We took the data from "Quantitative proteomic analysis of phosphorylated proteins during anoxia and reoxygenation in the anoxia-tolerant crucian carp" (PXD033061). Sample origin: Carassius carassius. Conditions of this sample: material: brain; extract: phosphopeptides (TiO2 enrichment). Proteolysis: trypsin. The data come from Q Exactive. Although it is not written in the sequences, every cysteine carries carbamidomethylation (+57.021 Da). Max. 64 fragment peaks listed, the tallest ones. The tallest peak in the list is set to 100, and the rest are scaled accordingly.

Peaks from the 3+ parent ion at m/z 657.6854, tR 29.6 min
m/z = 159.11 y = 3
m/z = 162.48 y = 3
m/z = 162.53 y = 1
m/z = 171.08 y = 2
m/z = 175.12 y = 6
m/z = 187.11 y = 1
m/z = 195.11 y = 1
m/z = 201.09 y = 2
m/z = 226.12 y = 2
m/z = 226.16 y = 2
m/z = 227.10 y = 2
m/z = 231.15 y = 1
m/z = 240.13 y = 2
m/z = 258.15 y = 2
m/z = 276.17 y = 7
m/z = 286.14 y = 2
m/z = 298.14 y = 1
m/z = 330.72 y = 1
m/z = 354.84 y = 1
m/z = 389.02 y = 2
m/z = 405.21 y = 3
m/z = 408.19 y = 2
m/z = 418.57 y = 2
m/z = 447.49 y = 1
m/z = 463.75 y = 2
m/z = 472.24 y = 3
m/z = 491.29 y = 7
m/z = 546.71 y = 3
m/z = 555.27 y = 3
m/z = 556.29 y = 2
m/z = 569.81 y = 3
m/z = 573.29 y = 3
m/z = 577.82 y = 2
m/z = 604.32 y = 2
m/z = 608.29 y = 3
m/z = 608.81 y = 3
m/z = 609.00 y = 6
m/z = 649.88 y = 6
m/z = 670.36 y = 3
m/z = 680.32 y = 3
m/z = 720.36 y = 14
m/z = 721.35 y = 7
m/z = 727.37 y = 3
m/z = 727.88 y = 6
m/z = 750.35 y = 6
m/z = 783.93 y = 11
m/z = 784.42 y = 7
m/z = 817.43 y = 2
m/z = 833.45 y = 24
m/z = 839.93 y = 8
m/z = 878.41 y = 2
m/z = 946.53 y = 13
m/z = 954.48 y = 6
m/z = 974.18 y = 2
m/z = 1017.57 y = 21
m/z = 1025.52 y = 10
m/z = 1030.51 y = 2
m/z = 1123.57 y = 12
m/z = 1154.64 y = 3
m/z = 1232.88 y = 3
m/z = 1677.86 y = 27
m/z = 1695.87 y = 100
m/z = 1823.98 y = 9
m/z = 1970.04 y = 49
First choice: FKEINNAHAILNDSTKR (almost certain)
Mass error: +0.5 ppm; Matched intensity: 63%; Protein match: DnaJ homolog subfamily C member 5 (LOC113076448, A0A6P6N773); Residues whose order the peaks leave open: N6-A7, N12-D13, S14-K16
Interpreted peaks:
m/z = 159.11 y = 3 ion = ?
m/z = 162.48 y = 3 ion = ?
m/z = 162.53 y = 1 ion = ?
m/z = 171.08 y = 2 ion = ?
m/z = 175.12 y = 6 ion = y1+
m/z = 187.11 y = 1 ion = ?
m/z = 195.11 y = 1 ion = ?
m/z = 201.09 y = 2 ion = ?
m/z = 226.12 y = 2 ion = ?
m/z = 226.16 y = 2 ion = ?
m/z = 227.10 y = 2 ion = ?
m/z = 231.15 y = 1 ion = ?
m/z = 240.13 y = 2 ion = internal KE-H2O
m/z = 258.15 y = 2 ion = internal KE
m/z = 276.17 y = 7 ion = b2+
m/z = 286.14 y = 2 ion = ?
m/z = 298.14 y = 1 ion = ?
m/z = 330.72 y = 1 ion = ?
m/z = 354.84 y = 1 ion = ?
m/z = 389.02 y = 2 ion = ?
m/z = 405.21 y = 3 ion = b3+
m/z = 408.19 y = 2 ion = ?
m/z = 418.57 y = 2 ion = ?
m/z = 447.49 y = 1 ion = ?
m/z = 463.75 y = 2 ion = ?
m/z = 472.24 y = 3 ion = ?
m/z = 491.29 y = 7 ion = y4+
m/z = 546.71 y = 3 ion = ?
m/z = 555.27 y = 3 ion = ?
m/z = 556.29 y = 2 ion = ?
m/z = 569.81 y = 3 ion = b10++
m/z = 573.29 y = 3 ion = ?
m/z = 577.82 y = 2 ion = y10++
m/z = 604.32 y = 2 ion = y11-H2O++
m/z = 608.29 y = 3 ion = ?
m/z = 608.81 y = 3 ion = ?
m/z = 609.00 y = 6 ion = ?
m/z = 649.88 y = 6 ion = ?
m/z = 670.36 y = 3 ion = y12++
m/z = 680.32 y = 3 ion = ?
m/z = 720.36 y = 14 ion = y6+
m/z = 721.35 y = 7 ion = ?
m/z = 727.37 y = 3 ion = y13++
m/z = 727.88 y = 6 ion = ?
m/z = 750.35 y = 6 ion = ?
m/z = 783.93 y = 11 ion = y14++
m/z = 784.42 y = 7 ion = ?
m/z = 817.43 y = 2 ion = b7+
m/z = 833.45 y = 24 ion = y7+
m/z = 839.93 y = 8 ion = y15-NH3++
m/z = 878.41 y = 2 ion = ?
m/z = 946.53 y = 13 ion = y8+
m/z = 954.48 y = 6 ion = b8+
m/z = 974.18 y = 2 ion = ?
m/z = 1017.57 y = 21 ion = y9+
m/z = 1025.52 y = 10 ion = b9+
m/z = 1030.51 y = 2 ion = ?
m/z = 1123.57 y = 12 ion = ?
m/z = 1154.64 y = 3 ion = y10+
m/z = 1232.88 y = 3 ion = ?
m/z = 1677.86 y = 27 ion = y15-H2O+
m/z = 1695.87 y = 100 ion = y15+
m/z = 1823.98 y = 9 ion = y16+
m/z = 1970.04 y = 49 ion = ?